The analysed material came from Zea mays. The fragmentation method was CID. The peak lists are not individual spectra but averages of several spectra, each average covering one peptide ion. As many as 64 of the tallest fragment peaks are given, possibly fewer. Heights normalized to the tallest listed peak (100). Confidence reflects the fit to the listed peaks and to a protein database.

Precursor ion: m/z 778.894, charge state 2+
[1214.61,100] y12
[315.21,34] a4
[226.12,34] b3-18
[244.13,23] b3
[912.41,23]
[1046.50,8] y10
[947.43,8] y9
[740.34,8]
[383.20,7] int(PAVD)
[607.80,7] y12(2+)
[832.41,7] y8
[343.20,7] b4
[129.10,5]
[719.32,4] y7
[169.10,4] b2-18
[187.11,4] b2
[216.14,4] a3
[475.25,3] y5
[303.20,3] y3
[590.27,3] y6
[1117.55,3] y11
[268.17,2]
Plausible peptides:
  VSGVPAVDLEDGDVKG: firm
Mods: none
Molecular formula: C66H109N17O26
Explained intensity: 87%
Order not shown by the fragments: V1-S2, G12-D13, V14-G16